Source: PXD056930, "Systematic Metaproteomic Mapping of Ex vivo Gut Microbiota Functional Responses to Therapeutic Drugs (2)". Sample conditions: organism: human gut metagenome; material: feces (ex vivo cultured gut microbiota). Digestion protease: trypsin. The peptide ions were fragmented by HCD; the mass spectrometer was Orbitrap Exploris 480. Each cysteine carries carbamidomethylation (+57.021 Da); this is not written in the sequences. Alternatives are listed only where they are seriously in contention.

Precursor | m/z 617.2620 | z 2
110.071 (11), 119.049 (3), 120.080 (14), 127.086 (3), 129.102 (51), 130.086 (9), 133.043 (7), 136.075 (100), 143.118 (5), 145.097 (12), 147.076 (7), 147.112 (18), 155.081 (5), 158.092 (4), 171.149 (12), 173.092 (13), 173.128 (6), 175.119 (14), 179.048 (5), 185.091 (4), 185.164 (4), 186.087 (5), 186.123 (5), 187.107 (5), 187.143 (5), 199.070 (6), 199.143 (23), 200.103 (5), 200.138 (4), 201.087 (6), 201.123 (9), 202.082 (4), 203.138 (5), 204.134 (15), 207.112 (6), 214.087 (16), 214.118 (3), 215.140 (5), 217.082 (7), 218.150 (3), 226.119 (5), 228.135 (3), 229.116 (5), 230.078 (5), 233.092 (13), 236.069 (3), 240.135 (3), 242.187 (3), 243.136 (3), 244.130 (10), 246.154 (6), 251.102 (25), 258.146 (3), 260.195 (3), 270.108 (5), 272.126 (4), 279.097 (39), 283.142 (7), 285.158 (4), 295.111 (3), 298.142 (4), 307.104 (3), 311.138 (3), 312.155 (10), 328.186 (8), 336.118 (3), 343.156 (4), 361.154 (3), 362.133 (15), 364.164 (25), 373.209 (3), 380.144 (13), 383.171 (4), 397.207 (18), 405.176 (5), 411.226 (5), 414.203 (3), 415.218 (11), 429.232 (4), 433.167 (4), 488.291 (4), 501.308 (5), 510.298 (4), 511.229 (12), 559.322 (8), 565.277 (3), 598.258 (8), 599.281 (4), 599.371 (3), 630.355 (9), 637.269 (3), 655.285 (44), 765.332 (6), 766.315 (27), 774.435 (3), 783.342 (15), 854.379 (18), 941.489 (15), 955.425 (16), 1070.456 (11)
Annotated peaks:
147.112: y1+
204.134: y2+
364.164: y3+
511.229: y4+
598.258: y5+
655.285: y6+
783.342: y7+
854.379: y8+
955.425: y9+
1070.456: y10+
279.097: b2+
380.144: b3+
129.102: y1-H2O+
130.086: y1-NH3+
186.123: y2-H2O+
187.107: y2-NH3+
637.269: y6-H2O+
765.332: y7-H2O+
766.315: y7-NH3+
383.171: y7-H2O++
362.133: b3-H2O+
433.167: b4-H2O+
251.102: a2+
145.097: internal TA-CO
155.081: internal TA-H2O
158.092: internal QG-CO
173.092: internal TA
186.087: internal QG
199.070: internal DT-H2O
200.103: internal AQ
217.082: internal DT
120.080: imm F
133.043: imm C(cam)
136.075: imm Y
Best hit: YDTAQGSFCGK (high, 99%)
Calculated monoisotopic mass: 1232.5132 Da
Bonds covered: 10 of 10
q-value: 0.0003
Order taken from the database: none